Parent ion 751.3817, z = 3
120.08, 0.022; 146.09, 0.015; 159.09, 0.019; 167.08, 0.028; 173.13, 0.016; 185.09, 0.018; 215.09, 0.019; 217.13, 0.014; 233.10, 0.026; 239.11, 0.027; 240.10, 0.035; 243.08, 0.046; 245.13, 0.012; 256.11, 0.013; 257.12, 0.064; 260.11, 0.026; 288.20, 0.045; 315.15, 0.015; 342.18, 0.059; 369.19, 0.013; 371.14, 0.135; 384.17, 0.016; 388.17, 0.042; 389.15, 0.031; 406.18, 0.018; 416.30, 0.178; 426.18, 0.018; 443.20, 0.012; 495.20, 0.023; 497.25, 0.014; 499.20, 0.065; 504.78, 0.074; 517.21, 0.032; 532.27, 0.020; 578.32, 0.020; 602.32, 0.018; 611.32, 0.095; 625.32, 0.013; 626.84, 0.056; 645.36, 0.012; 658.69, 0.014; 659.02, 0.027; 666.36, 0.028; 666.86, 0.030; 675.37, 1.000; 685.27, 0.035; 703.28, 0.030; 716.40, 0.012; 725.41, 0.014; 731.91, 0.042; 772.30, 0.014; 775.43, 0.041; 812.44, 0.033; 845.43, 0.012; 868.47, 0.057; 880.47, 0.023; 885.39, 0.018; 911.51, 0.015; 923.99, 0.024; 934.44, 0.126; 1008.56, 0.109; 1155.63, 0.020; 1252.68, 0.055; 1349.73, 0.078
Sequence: EMQQWSIPPFPVSGHDIRK (0.99)
Modifications: none; Theoretical neutral mass: 2251.1208 Da; Intensity explained: 79%; Backbone bonds with an ion: 12 of 18; Protein: CCA tRNA nucleotidyltransferase 1, mitochondrial (TRNT1, Q96Q11); Protein positions: 377-395; Taxon: Homo sapiens; Observed mass: 2251.123 Da; Residues whose order the peaks leave open: E1-Q3, G14-D16, I17-K19
Peaks accounted for:
675.37 y12++
416.30 y3
371.14 b3-H2O
1008.56 y9
1349.73 y12
504.78 y9++
499.20 b4-H2O
257.12 internal-QQ
342.18 internal-PPF
868.47 y15++
626.84 y11++
1252.68 y11
243.08 b2-H2O
731.91 y13++
388.17 internal-MQQ
775.43 y14++
685.27 b5-H2O
812.44 y7
517.21 b4
389.15 b3
703.28 b5
666.86 y12-H2O++ 13C
666.36 y12-H2O++
260.11 internal-MQ
233.10 a2
923.99 y16-NH3++
120.08 imm. F
1155.63 y10
578.32 y10++
159.09 imm. W
885.39 b7-H2O
315.15 internal-QW
911.51 y8
725.41 y6
217.13 internal-PF-CO
772.30 b6-H2O
245.13 internal-PF

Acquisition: Material from Homo sapiens was analysed. The protease here was trypsin. How were the ions fragmented? By HCD.